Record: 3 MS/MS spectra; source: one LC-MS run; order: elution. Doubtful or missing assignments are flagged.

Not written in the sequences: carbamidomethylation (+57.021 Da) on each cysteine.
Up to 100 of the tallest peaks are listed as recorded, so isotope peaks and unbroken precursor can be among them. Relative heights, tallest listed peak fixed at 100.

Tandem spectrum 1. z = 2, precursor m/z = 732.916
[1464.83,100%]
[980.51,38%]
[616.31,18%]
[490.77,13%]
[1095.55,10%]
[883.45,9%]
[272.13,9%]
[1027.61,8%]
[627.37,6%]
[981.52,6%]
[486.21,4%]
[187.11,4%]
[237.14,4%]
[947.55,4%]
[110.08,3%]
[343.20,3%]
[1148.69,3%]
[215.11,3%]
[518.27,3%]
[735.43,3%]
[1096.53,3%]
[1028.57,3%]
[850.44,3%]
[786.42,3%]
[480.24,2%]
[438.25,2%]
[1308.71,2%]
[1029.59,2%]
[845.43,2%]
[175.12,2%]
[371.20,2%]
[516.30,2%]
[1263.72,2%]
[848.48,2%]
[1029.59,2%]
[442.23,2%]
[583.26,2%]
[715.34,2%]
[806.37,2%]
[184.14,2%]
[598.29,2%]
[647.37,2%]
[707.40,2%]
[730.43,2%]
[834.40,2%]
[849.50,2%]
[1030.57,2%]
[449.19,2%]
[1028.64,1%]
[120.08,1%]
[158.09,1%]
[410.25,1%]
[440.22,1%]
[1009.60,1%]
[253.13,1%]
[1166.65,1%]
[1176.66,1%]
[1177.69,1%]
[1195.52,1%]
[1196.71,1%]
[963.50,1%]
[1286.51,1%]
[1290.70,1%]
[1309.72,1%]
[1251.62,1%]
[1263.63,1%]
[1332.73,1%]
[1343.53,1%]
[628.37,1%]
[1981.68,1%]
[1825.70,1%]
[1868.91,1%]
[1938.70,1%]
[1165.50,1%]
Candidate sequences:
  [Acetyl]-AAPRPTVLVTGAGGR - good
Elemental formula: C63H109N21O19
Monoisotopic mass: 1463.8209 Da
Explained intensity: 39%
Backbone bonds with an ion: 5 of 14
Measured neutral mass: 1463.817 Da
Peaks accounted for: 1464.83: parent, 1027.61: y11, 1148.69: a12, 518.27: y6, 438.25: b4, 175.12: y1, 516.30: b10-NH3^2, 1263.72: y13-NH3, 730.43: y8, 158.09: y1-NH3, 410.25: a4, 1009.60: y11-H2O, 1166.65: y12-NH3, 1176.66: b12, 1290.70: b14

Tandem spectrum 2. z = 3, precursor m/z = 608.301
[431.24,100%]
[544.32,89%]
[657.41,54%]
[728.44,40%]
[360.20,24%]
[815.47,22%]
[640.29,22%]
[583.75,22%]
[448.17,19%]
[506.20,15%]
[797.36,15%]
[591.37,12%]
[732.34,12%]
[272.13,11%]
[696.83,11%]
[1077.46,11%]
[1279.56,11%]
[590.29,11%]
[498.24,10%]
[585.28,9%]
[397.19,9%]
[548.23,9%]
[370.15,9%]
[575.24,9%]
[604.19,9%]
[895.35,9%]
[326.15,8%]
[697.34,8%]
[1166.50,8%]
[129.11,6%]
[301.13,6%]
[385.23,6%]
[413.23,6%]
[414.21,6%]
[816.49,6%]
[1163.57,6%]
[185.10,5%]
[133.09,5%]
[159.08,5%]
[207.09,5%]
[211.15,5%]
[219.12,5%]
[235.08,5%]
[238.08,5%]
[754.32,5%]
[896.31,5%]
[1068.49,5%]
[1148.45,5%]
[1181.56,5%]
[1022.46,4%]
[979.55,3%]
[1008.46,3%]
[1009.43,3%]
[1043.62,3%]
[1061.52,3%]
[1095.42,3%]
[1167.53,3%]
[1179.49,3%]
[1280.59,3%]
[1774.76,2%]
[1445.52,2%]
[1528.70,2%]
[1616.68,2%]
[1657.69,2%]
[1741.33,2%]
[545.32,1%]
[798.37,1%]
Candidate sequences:
  KYHSS[Phospho]PDISALIAANR - fair
  KYHS[Phospho]SPDISALIAANR - speculative
Measured neutral mass: 1821.881 Da
Peaks accounted for (top candidate): 431.24: y4, 544.32: y5, 657.41: y6, 728.44: y7, 360.20: y3, 815.47: y8, 640.29: b11^2, 583.75: b10^2, 448.17: b7^2, 797.36: b7-H3PO4, 732.34: b13^2, 272.13: y2-NH3, 696.83: b12^2, 1077.46: b9-H2O, 1279.56: b11, 498.24: b4-H2O, 585.28: b5-H3PO4, 548.23: b9^2, 575.24: b10-NH3^2, 895.35: b7, 1166.50: b10, 413.23: y4-H2O, 414.21: y4-NH3, 1068.49: b10-H3PO4, 545.32: y5 M+1, 798.37: b7-H3PO4 M+1

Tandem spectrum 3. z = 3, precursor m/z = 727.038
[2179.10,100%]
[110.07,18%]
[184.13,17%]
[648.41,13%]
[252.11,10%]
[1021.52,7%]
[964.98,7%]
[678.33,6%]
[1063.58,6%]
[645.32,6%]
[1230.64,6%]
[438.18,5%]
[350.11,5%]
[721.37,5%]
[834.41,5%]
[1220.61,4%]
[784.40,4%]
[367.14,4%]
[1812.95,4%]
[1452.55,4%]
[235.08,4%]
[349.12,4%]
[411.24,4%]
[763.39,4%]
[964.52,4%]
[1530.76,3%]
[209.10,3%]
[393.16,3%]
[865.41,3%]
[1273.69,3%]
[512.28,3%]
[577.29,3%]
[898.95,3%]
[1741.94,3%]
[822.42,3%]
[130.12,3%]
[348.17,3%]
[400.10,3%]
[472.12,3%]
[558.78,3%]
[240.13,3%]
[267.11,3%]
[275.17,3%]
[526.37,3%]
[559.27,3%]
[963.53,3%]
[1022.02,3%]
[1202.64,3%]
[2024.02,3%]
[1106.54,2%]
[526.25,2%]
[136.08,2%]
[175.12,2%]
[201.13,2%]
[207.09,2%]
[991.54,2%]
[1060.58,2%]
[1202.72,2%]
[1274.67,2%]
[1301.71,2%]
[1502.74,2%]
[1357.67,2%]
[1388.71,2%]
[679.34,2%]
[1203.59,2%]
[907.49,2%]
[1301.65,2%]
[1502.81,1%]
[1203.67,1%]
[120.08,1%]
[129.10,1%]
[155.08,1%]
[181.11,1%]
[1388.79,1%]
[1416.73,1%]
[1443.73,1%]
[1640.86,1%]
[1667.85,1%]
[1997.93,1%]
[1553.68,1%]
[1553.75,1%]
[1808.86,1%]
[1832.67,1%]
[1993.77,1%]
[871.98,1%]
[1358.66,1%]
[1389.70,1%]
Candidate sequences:
  HNDAPGVRPGDLGAPAAAHEVK - good
Elemental formula: C93H147N31O30
Monoisotopic mass: 2178.0930 Da
Explained intensity: 54%
Backbone bonds with an ion: 8 of 21
Measured neutral mass: 2178.092 Da
Peaks accounted for: 2179.10: parent, 110.07: H immonium, 252.11: b2, 1021.52: y21^2, 1063.58: y11, 438.18: b4, 350.11: b3-NH3, 721.37: parent-NH3^3, 834.41: b18^2, 367.14: b3, 1812.95: y19, 235.08: b2-NH3, 349.12: b3-H2O, 763.39: b16^2, 964.52: y20^2, 512.28: y4, 1741.94: y18, 240.13: internal-APA, 1022.02: y21^2 M+1, 2024.02: y21-H2O, 1357.67: b14, 679.34: b14^2, 1667.85: b18

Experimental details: Sample conditions: organism: Hordeum vulgare; strain: Golden Promise; material: embryo; extract: phosphopeptide enrichment (HAMMOC, titania). Peptides were generated by digestion with trypsin. The mass spectrometer was TripleTOF 5600.